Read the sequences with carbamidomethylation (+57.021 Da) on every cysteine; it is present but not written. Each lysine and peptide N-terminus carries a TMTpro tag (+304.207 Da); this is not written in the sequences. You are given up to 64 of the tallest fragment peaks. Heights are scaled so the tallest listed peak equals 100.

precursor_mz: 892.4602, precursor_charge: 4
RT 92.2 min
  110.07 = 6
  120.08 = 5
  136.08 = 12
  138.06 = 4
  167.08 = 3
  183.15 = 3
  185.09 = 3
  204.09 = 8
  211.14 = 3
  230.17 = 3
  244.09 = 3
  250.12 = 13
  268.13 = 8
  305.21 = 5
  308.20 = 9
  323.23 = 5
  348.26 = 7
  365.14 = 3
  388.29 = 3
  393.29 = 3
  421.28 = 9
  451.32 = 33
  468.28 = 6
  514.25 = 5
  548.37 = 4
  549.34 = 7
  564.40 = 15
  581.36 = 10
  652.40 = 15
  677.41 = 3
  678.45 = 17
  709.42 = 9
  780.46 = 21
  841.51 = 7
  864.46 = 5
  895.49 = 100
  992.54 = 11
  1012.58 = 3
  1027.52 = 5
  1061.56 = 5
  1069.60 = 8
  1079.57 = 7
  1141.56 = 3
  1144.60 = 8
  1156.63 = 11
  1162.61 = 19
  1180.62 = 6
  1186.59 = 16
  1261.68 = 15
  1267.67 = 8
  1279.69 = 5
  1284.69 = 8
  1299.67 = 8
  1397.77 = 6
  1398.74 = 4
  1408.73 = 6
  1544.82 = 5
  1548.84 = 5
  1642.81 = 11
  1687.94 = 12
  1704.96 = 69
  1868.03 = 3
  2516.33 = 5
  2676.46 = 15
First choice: YLAGADPSTVEMCYPPIIQSGGNYNLK - firm
Mods: only the fixed ones; Monoisotopic mass: 3565.8082 Da; Taxon: Rattus norvegicus; Precursor neutral mass: 3565.812 Da; Stretches of unproven order: M12-C13, P15-I17, G22-N23
Peak identities:
136.08: immonium Y
167.08: int(PS-H2O)
183.15: int(PI-CO)
185.09: int(PS)
211.14: int(PI)
244.09: int(GAD)
305.21: tag ion
308.20: int(PPI)
421.28: int(PPII)
451.32: y1
468.28: b1
514.25: int(PSTVE)
549.34: int(PPIIQ)
564.40: y2
581.36: b2
652.40: b3
678.45: y3
709.42: b4
780.46: b5
841.51: y4
895.49: b6
992.54: b7
1012.58: y6
1061.56: b8-H2O
1069.60: y7
1079.57: b8
1156.63: y8
1162.61: b9-H2O
1180.62: b9
1261.68: b10-H2O
1267.67: y9-NH3
1279.69: b10
1284.69: y9
1397.77: y10
1408.73: b11
1687.94: y13-NH3
1704.96: y13
1868.03: y14

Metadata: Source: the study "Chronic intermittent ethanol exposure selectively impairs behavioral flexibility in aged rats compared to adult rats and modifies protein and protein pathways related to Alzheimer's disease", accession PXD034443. Origin (species): Rattus norvegicus. Sample conditions: material: hippocampus; time: aged (70 weeks old at start); tmt mix: ethanol gavage and water gavage rats; fraction: 7. The peptides come from proteins digested with trypsin. MS/MS acquired on Q Exactive HF.